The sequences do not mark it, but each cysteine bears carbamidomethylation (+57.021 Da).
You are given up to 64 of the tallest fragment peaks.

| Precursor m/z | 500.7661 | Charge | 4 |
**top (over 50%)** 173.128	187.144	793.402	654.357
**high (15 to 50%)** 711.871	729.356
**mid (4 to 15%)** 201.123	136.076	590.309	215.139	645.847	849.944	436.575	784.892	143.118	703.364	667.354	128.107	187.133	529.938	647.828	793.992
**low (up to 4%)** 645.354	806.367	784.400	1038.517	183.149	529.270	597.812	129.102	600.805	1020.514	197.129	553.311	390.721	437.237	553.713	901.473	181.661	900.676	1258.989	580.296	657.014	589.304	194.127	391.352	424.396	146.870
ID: SITLYDIREELNSRYK
Confidence: high, 99%
Calculated mass: 1999.0375 Da | Observed mass: 1999.035 Da | Order not fixed by the main ion series: S1-I2, S13-K16
Fragment annotation: 129.10 [y1-H2O] | 136.08 [immonium Y] | 173.13 [a2] | 187.14 [internal IT-CO] | 197.13 [internal IT-H2O] | 201.12 [b2] | 215.14 [internal IT] | 390.72 [y6(2+)] | 436.58 [y10(3+)] | 529.27 [y12(3+)] | 553.31 [y4] | 589.30 [y9-NH3(2+)] | 597.81 [y9(2+)] | 645.35 [y10-H2O(2+)] | 645.85 [y10-NH3(2+)] | 654.36 [y10(2+)] | 667.35 [y5] | 703.36 [y11-NH3(2+)] | 711.87 [y11(2+)] | 784.40 [y12-H2O(2+)] | 784.89 [y12-NH3(2+)] | 793.40 [y12(2+)] | 849.94 [y13(2+)] | 1020.51 [y8-H2O] | 1038.52 [y8]

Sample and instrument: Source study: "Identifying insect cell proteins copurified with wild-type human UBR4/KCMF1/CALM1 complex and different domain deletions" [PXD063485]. Species: Trichoplusia ni. The protein sample was treated with trypsin for digestion. The measurements used Orbitrap Exploris 480 as the mass spectrometer and HCD for fragmentation.